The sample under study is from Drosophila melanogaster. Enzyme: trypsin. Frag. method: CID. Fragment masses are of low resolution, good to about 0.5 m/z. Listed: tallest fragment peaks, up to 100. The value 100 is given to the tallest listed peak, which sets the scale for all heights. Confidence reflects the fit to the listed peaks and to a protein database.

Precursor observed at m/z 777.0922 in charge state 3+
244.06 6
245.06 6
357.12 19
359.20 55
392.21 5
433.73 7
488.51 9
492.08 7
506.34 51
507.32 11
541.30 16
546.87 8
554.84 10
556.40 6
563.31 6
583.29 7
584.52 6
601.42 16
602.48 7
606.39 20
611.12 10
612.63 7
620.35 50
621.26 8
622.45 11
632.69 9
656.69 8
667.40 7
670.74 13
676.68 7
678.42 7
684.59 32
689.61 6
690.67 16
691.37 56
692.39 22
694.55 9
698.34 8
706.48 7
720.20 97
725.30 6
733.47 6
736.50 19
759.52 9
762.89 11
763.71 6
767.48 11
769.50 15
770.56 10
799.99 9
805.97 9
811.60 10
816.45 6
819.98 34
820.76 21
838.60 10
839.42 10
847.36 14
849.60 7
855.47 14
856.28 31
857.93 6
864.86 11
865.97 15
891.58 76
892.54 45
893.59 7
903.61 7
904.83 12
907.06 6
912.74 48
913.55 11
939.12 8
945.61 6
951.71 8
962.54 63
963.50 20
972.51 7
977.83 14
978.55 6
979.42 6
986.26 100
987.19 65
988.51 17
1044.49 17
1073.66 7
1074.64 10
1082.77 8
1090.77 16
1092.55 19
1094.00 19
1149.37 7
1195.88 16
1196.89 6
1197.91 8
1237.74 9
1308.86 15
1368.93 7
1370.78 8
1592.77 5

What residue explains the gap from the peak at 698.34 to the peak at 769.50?
The gap amounts to 71.16; the matching residue is alanine (A) at residue mass 71.04.

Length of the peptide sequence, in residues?
Residue count: 21.

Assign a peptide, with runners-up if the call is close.
DKLPFPAPIIFQAISANFPDK, probability 0.99

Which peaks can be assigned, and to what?
359.20: y3, 506.34: y4, 620.35: y5, 691.37: y6, 891.58: y8, 962.54: y9, 1237.74: y11, 816.45: y15²⁺, 864.86: y16²⁺, 357.12: b3, 601.42: b5, 698.34: b6, 769.50: b7, 433.73: b8²⁺, 546.87: b10²⁺, 684.59: b12²⁺, 720.20: b13²⁺, 819.98: b15²⁺, 855.47: b16²⁺, 912.74: b17²⁺, 986.26: b18²⁺, 583.29: b5-H2O, 1074.64: b10-H2O, 767.48: b14-H2O²⁺, 903.61: b17-H2O²⁺, 1092.55: b10 or b20²⁺, 507.32: y4 M+1, 602.48: b5 M+1, 621.26: y5 M+1, 692.39: y6 M+1, 892.54: y8 M+1, 963.50: y9 M+1

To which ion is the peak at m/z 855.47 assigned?
Peak m/z 855.47 -> b16²⁺: the first 16 residues (DKLPFPAPIIFQAISA), charge 2+.